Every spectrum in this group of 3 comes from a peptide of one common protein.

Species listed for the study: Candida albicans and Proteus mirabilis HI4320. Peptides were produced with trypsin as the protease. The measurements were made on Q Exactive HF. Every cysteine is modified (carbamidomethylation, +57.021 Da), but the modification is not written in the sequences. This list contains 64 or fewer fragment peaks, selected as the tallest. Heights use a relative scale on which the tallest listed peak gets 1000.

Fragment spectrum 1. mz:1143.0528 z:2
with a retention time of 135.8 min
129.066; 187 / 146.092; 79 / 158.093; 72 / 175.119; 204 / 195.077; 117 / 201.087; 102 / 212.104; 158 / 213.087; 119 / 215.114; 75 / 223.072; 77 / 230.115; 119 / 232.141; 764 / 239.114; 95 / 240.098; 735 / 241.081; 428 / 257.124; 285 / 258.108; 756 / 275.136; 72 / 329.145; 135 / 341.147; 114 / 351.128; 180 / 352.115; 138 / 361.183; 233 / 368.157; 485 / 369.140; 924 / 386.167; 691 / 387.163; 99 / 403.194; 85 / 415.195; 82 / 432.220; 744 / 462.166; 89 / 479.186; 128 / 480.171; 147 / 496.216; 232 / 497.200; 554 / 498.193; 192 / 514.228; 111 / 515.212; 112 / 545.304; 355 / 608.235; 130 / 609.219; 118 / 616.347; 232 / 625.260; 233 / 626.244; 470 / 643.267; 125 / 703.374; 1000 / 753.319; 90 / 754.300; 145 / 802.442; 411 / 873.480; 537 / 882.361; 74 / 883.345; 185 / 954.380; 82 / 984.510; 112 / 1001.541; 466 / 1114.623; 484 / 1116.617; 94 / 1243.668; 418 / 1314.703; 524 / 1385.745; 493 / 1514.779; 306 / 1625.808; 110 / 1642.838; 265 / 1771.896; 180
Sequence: QEQQEQEAAELQAVSAIAEGR, 99%
Fragment matches: 175.119: y1 | 232.141: y2 | 361.183: y3 | 432.220: y4 | 545.304: y5 | 616.347: y6 | 703.374: y7 | 802.442: y8 | 873.480: y9 | 1001.541: y10 | 1114.623: y11 | 1243.668: y12 | 1314.703: y13 | 1385.745: y14 | 1514.779: y15 | 1642.838: y16 | 1771.896: y17 | 258.108: b2 | 386.167: b3 | 514.228: b4 | 643.267: b5 | 158.093: y1-17 | 215.114: y2-17 | 415.195: y4-17 | 984.510: y10-17 | 1625.808: y16-17 | 240.098: b2-18 | 241.081: b2-17 | 368.157: b3-18 | 369.140: b3-17 | 496.216: b4-18 | 497.200: b4-17 | 625.260: b5-18 | 626.244: b5-17 | 753.319: b6-18 | 754.300: b6-17 | 882.361: b7-18 | 883.345: b7-17 | 954.380: b8-17 | 230.115: a2 | 201.087: internal EA | 257.124: internal QQ | 329.145: internal QEA | 515.212: internal EQQE

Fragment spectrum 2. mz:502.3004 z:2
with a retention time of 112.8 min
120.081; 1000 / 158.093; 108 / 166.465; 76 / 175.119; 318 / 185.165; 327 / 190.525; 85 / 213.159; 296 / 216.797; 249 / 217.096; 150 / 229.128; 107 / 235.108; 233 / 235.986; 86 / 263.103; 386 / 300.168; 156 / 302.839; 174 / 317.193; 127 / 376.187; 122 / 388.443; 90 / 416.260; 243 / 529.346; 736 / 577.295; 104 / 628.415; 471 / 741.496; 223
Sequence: FDLVLVAAR, 99%
Fragment matches: 175.119: y1 | 317.193: y3 | 416.260: y4 | 529.346: y5 | 628.415: y6 | 741.496: y7 | 263.103: b2 | 376.187: b3 | 158.093: y1-17 | 229.128: y2-17 | 300.168: y3-17 | 235.108: a2 | 185.165: internal LV-28 | 213.159: internal LV | 120.081: imm(F)

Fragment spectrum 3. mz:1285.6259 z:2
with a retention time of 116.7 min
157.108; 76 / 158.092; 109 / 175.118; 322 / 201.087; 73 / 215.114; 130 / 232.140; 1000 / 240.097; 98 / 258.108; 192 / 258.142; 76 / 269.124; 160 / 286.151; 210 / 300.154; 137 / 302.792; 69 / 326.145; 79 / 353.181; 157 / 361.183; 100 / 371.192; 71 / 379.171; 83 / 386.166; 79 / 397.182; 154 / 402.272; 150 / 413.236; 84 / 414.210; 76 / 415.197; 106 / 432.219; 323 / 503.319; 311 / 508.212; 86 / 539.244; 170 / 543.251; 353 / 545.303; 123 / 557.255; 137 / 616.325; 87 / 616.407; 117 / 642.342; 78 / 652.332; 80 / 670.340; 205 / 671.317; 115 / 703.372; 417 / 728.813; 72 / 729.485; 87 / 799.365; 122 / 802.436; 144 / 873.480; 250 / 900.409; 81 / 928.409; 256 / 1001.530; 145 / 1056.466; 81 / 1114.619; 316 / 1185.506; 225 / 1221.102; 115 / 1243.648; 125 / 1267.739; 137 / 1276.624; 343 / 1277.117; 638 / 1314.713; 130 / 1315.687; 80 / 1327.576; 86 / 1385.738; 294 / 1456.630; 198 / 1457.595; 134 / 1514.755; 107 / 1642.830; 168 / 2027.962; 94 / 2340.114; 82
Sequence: ERQEQQEQEAAELQAVSAIAEGR, 99%
Fragment matches: 175.118: y1 | 232.140: y2 | 361.183: y3 | 432.219: y4 | 545.303: y5 | 703.372: y7 | 802.436: y8 | 873.480: y9 | 1001.530: y10 | 1114.619: y11 | 1243.648: y12 | 1314.713: y13 | 1385.738: y14 | 1514.755: y15 | 1642.830: y16 | 2027.962: y19 | 1221.102: y22^2 | 286.151: b2 | 414.210: b3 | 543.251: b4 | 671.317: b5 | 799.365: b6 | 928.409: b7 | 1056.466: b8 | 1185.506: b9 | 1327.576: b11 | 1456.630: b12 | 728.813: b12^2 | 157.108: y1-18 | 158.092: y1-17 | 215.114: y2-17 | 415.197: y4-17 | 269.124: b2-17 | 397.182: b3-17 | 900.409: a7 | 1276.624: precursor-18^2 | 1277.117: precursor-17^2 | 201.087: internal EA | 240.097: internal QE-18 | 258.108: internal QE | 258.142: internal AVS | 353.181: internal ELQ-18 | 371.192: internal ELQ | 386.166: internal QEQ

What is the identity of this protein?
DNA-directed RNA polymerase subunit omega (rpoZ, B4EZA3, Proteus mirabilis).

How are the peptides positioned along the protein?
FDLVLVAAR (17-25), ERQEQQEQEAAELQAVSAIAEGR (68-90), QEQQEQEAAELQAVSAIAEGR (70-90).

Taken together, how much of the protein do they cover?
32/91 residues (35%).